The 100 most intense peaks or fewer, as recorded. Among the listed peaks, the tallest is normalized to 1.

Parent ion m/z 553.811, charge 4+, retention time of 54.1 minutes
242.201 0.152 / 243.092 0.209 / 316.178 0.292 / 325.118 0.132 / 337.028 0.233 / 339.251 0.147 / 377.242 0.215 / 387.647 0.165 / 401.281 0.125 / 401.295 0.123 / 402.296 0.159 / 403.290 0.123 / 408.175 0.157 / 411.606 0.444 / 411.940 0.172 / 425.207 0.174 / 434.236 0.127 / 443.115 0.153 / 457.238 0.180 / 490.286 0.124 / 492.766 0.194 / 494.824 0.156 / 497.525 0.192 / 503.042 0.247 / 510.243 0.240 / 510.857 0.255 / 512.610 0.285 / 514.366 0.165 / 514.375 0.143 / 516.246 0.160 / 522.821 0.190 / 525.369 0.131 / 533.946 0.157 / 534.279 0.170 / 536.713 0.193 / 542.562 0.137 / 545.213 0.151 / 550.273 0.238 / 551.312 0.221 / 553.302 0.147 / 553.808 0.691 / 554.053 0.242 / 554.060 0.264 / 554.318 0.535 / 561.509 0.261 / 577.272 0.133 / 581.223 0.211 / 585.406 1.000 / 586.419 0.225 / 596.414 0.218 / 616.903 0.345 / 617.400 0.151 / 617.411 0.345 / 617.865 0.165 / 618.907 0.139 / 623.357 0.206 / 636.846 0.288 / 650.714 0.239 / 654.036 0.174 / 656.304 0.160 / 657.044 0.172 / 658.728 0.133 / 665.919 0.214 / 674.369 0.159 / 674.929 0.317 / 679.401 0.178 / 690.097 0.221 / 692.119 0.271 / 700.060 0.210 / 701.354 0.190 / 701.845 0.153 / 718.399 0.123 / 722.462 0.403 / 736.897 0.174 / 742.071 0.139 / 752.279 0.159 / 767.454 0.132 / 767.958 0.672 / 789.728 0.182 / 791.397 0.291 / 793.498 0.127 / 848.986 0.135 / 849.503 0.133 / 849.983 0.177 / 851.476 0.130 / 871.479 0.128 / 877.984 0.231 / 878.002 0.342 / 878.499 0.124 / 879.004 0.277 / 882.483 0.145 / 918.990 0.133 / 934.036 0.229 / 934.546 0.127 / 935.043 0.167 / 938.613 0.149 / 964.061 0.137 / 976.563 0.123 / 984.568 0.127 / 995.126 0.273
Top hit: PM[Oxidation]TLGYWDIRGLAHAIRLL (0.99)
PTMs: oxidation on M2
Theoretical neutral mass: 2211.1987 Da
Intensity explained: 26%
Bonds covered: 10 of 18
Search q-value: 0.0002
Measured neutral mass: 2211.215 Da
Stretches of unproven order: P1-M2, L4-G5, W7-D8, I9-L12, R17-L19
Peak assignments:
401.28 → y3
411.61 → y11^3+
411.94 → y11^3+ M+1
514.38 → y4
516.25 → b5
553.81 → p^4+
554.06 → p^4+ M+1
585.41 → y5
616.90 → y11^2+
617.40 → y11^2+ M+1
617.41 → y11^2+ M+1
701.35 → b12-H2O^2+
701.85 → b12-NH3^2+
722.46 → y6
767.45 → y13^2+
793.50 → y7
848.99 → y14^2+
934.04 → y16^2+
934.55 → y16^2+ M+1
935.04 → y16^2+ M+2
984.57 → y17^2+

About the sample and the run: The specimen is from Mus musculus. Experimental condition: material: liver; extract: endogenous peptide extract. These are peptides measured without any protease digest. The peptides were measured on timsTOF HT.